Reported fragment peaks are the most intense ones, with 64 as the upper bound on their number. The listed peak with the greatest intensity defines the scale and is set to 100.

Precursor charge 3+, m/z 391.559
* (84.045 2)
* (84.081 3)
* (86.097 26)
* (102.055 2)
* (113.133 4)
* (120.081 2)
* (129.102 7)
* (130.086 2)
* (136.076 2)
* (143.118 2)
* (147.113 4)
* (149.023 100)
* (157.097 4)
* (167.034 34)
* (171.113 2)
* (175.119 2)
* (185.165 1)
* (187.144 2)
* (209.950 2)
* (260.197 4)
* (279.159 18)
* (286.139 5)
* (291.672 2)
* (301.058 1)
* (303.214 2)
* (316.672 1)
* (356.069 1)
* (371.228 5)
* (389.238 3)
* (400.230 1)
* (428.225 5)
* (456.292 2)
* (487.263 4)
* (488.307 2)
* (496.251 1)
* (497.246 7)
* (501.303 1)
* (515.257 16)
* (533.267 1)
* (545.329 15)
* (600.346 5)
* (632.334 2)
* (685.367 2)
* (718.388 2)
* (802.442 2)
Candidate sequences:
1. ARAESLGVELK | very high, 99%
Monoisotopic mass: 1171.6561 Da; Protein match: CDP-diacylglycerol--glycerol-3-phosphate 3-phosphatidyltransferase (pgsA, A0A060HMF5); Location: 134-144; Organism: Nitrososphaera viennensis; Precursor neutral mass: 1171.655 Da
What each peak is:
m/z 86.10: immonium L/I
m/z 515.26: b5
m/z 545.33: y5
m/z 497.25: b5-H2O
m/z 129.10: y1-H2O
m/z 371.23: y3-H2O
m/z 428.23: b4
m/z 286.14: int. GVE
m/z 260.20: y2
m/z 147.11: y1
m/z 487.26: a5
m/z 84.08: immonium K-NH3
m/z 389.24: y3
m/z 685.37: b7
m/z 102.06: immonium E
m/z 84.05: immonium E-H2O
m/z 130.09: y1-NH3
m/z 488.31: y4
m/z 400.23: a4

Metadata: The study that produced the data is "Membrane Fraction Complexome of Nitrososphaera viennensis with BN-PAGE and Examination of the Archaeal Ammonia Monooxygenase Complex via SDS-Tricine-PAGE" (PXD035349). Organism of origin: Nitrososphaera viennensis EN76. Sample conditions: strain: EN76; material: membrane fraction; medium: freshwater medium with ammonium chloride and pyruvate; setting: continuous bioreactor culture; extract: n-dodecyl-beta-D-maltoside solubilised membrane proteins, gel bands. Protein cleavage by trypsin. Spectra were acquired on Q Exactive HF. Note that fragments of known charge are reported as if singly charged.